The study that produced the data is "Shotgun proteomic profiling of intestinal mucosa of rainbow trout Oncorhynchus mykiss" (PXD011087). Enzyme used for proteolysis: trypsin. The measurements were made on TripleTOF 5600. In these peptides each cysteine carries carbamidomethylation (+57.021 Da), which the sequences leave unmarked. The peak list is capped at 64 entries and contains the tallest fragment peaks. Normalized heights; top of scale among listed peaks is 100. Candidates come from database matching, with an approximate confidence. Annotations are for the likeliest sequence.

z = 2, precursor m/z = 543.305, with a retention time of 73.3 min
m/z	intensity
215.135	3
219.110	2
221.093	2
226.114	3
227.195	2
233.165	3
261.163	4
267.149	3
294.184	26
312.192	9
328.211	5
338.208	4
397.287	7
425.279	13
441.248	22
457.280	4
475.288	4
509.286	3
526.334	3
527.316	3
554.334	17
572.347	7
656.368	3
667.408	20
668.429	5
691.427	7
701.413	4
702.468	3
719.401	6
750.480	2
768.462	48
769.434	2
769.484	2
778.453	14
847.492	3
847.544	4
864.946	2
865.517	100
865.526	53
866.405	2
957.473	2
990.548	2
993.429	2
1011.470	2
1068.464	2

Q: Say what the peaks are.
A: 294.184 is y2, 441.248 is y3, 554.334 is y4, 667.408 is y5, 768.462 is y6, 865.517 is y7, 221.093 is b2, 847.492 is y7-H2O, 312.192 is int. PTL, 475.288 is int. TLLF, 572.347 is int. PTLLF

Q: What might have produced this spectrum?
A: GYPTLLFFK - 99%